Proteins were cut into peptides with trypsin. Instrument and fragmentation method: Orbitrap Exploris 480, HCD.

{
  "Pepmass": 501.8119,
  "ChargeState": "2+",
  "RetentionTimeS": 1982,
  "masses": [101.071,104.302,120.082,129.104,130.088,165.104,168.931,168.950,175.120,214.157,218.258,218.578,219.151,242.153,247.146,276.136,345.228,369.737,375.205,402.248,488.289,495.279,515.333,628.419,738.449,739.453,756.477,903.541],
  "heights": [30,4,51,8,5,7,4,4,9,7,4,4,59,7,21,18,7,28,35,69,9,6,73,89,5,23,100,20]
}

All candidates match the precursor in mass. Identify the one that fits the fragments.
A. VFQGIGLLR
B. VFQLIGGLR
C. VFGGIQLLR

B, namely VFQLIGGLR.

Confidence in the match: 0.99
Fragment annotation: Q immonium = 101.071; F immonium = 120.082; y1 = 175.120; internal QL-CO = 214.157; a2 = 219.151; internal QL = 242.153; b2 = 247.146; internal FQ = 276.136; y3 = 345.228; b3 = 375.205; y4 = 402.248; b4 = 488.289; y5 = 515.333; y6 = 628.419; y7-NH3 = 739.453; y7 = 756.477; y8 = 903.541